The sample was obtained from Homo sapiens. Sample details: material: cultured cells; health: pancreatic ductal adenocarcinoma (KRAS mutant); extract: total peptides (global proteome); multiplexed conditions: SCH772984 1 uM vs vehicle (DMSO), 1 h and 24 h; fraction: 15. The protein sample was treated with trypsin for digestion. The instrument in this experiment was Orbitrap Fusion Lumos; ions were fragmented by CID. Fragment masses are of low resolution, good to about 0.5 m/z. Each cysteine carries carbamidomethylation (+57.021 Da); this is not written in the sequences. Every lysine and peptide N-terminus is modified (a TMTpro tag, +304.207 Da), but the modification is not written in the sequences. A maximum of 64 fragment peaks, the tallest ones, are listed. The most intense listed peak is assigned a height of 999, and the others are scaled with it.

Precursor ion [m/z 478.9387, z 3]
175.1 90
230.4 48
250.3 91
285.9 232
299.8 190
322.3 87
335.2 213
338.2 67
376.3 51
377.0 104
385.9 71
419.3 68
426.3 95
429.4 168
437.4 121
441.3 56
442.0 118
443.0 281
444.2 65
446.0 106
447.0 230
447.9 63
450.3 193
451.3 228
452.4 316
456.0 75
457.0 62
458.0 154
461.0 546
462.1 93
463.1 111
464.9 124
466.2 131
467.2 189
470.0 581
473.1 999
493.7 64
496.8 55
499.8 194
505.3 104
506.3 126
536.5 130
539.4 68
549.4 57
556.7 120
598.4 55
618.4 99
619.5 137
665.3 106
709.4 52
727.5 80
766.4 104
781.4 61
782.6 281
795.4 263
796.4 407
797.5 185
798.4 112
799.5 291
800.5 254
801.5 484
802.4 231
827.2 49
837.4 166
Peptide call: HGVATEVVYR - secure
Mods: only the fixed ones
Elemental formula: C58[13C]7H104N16[15N]2O18
Theoretical neutral mass: 1433.7952 Da
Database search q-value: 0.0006
Observed mass: 1433.794 Da
Residues the ladder does not order: H1-G2
Ions assigned: y_1 at 175.1 | b_2++ at 250.3 | b_3++ at 299.8 | b_4++ at 335.2 | y_2 at 338.2 | b_5-H2O++ at 377.0 | b_5++ at 385.9 | y_3 at 437.4 | b_6-H2O++ at 441.3 | b_6++ at 450.3 | precursor-H2O+++ at 473.1 | b_7++ at 499.8 | y_4 at 536.5 | b_8++ at 549.4 | b_3 at 598.4 | y_5 at 665.3 | y_6 at 766.4 | y_7 at 837.4